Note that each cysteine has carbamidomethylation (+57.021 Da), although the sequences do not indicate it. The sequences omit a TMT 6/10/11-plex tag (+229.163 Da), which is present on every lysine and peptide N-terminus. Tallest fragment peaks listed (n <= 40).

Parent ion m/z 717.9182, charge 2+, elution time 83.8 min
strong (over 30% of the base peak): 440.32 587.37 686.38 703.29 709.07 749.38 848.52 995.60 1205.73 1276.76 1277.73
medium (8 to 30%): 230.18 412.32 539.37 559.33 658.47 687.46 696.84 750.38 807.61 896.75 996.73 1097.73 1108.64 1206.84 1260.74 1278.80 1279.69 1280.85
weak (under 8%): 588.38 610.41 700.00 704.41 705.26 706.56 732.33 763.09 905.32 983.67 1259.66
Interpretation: PIFVPLSNYR (confidence 99%)
Error: -1.1 ppm
Share of listed intensity explained: 63%
From protein: Napsin-A (NAPSA, O96009)
Location: 65-74
Precursor neutral mass: 1433.822 Da
Fragment ions:
| m/z | ion |
|---|---|
| 539.37 | y4+ |
| 749.38 | y6+ |
| 848.52 | y7+ |
| 995.60 | y8+ |
| 1108.64 | y9+ |
| 440.32 | b2+ |
| 587.37 | b3+ |
| 686.38 | b4+ |
| 896.75 | b6+ |
| 983.67 | b7+ |
| 1097.73 | b8+ |
| 1260.74 | b9+ |
| 732.33 | y6-NH3+ |
| 412.32 | a2+ |
| 559.33 | a3+ |
| 658.47 | a4+ |
| 709.07 | precursor-H2O++ |
| 588.38 | b3+ isotope |
| 687.46 | b4+ isotope |
| 750.38 | y6+ isotope |
| 996.73 | y8+ isotope |

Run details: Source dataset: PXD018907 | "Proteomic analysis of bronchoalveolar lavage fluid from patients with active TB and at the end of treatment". The biological material was derived from Homo sapiens. Experimental condition: material: bronchoalveolar lavage fluid supernatant; mixed groups: active TB pretreatment and end of treatment in one TMT set; extract: albumin and IgG depleted, C18 StageTip fractionated peptides; fraction: fraction 9. Enzyme used for proteolysis: trypsin. Instrument used: Orbitrap Fusion Lumos. Fragmentation used: CID. Fragment m/z values are accurate only to about 0.5.